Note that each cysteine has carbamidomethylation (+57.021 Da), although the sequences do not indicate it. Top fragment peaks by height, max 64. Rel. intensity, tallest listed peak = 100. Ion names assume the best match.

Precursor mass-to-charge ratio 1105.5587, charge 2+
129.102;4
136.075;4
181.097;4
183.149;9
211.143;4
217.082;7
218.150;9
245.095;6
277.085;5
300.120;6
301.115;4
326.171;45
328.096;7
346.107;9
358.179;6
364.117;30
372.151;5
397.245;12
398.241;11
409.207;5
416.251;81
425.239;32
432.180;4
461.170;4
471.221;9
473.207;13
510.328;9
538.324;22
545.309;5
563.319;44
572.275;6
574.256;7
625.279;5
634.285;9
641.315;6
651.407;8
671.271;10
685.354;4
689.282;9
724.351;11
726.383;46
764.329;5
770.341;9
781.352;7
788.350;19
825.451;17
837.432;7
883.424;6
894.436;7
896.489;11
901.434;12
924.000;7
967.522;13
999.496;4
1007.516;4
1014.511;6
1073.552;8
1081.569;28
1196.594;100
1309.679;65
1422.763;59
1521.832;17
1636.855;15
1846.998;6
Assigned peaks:
| m/z | ion |
|---|---|
| 218.150 | y2 |
| 416.251 | y4 |
| 563.319 | y5 |
| 726.383 | y6 |
| 825.451 | y7 |
| 896.489 | y8 |
| 967.522 | y9 |
| 1081.569 | y10 |
| 1196.594 | y11 |
| 1309.679 | y12 |
| 1422.763 | y13 |
| 1521.832 | y14 |
| 1636.855 | y15 |
| 1846.998 | y17 |
| 924.000 | y17 2+ |
| 217.082 | b2 |
| 364.117 | b3 |
| 461.170 | b4 |
| 574.256 | b5 |
| 689.282 | b6 |
| 788.350 | b7 |
| 901.434 | b8 |
| 1014.511 | b9 |
| 129.102 | y1-H2O |
| 398.241 | y4-H2O |
| 545.309 | y5-H2O |
| 300.120 | b3-CH4SO |
| 346.107 | b3-H2O |
| 625.279 | b6-CH4SO |
| 671.271 | b6-H2O |
| 724.351 | b7-CH4SO |
| 770.341 | b7-H2O |
| 837.432 | b8-CH4SO |
| 883.424 | b8-H2O |
| 1073.552 | prec-CH4SO 2+ |
| 183.149 | int. PL-CO |
| 211.143 | int. PL |
| 245.095 | int. M[Oxidation]P |
| 277.085 | int. EM[Oxidation] |
| 301.115 | int. N[Deamidated]NA |
| 326.171 | int. PLD |
| 358.179 | int. M[Oxidation]PL |
| 372.151 | int. N[Deamidated]NAA |
| 425.239 | int. PLDV |
| 473.207 | int. M[Oxidation]PLD |
| 538.324 | int. PLDVL |
| 651.407 | int. PLDVLI |
| 136.075 | immonium Y |
Suggested sequence: SEM[Oxidation]PLDVLIN[Deamidated]NAAVYFPTAK, probability 98%
PTMs: oxidation on M3 and deamidation on N10 | Calculated mass: 2209.0977 Da | Precursor error: +2.3 ppm | Share of listed intensity explained: 89% | Backbone bonds with an ion: 16 of 19 | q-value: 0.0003 | Precursor neutral mass: 2209.103 Da

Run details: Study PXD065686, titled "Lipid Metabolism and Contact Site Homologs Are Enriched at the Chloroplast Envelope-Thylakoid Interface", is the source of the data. Source organism: Lathyrus oleraceus. Sample conditions: material: chloroplast membrane fraction; extract: sucrose gradient membrane fraction, in-gel tryptic digest. The proteins underwent trypsin digestion. The instrument used was Orbitrap Eclipse.